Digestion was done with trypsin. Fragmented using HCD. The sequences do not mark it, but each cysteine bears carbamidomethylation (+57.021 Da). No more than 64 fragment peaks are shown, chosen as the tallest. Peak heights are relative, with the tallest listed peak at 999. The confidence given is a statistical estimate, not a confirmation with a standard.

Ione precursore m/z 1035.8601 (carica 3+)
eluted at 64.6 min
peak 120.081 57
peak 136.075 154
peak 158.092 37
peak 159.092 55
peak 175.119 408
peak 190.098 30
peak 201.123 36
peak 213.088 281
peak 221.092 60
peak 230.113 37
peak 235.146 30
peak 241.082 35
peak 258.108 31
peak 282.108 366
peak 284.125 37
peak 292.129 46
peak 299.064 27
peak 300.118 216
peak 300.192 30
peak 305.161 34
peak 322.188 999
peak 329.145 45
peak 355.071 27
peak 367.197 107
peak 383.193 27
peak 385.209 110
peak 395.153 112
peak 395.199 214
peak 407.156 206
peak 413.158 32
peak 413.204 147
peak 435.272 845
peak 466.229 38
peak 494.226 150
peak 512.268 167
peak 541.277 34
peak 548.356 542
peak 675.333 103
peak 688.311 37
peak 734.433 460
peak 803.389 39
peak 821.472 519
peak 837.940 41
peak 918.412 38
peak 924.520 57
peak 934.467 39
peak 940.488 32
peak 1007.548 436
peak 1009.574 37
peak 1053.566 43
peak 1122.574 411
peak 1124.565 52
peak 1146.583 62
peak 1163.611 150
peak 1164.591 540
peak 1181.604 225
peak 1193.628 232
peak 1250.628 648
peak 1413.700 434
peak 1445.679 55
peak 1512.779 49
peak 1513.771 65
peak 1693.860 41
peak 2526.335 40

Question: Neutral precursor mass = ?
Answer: The value is 3104.558 Da, the product of (m/z − 1.00728) and 3.

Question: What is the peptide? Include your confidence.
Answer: {"QEATVLTSHTLPDSLVYGADWSWLLFR": "very high, 99%"}

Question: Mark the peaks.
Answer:
y1: 175.119
y2: 322.188
y3: 435.272
y4: 548.356
y5: 734.433
y6: 821.472
y7: 1007.548
y8: 1122.574
y9: 1193.628
y10: 1250.628
y11: 1413.700
y12: 1512.779
b2: 258.108
b3: 329.145
b11: 1181.604
y1-NH3: 158.092
y2-NH3: 305.161
b2-NH3: 241.082
b11-H2O: 1163.611
b11-NH3: 1164.591
b16-H2O++: 837.940
a2: 230.113
internal-TV: 201.123
internal-PD: 213.088
internal-YG: 221.092
internal-PDS-H2O: 282.108
internal-YGA: 292.129
internal-PDS: 300.118
internal-SLV: 300.192
internal-YGAD: 407.156
internal-LPDS: 413.204
internal-PDSLV: 512.268
internal-PDSLVY: 675.333
Imm-F: 120.081
Imm-Y: 136.075
Imm-W: 159.092
y12 isotope: 1513.771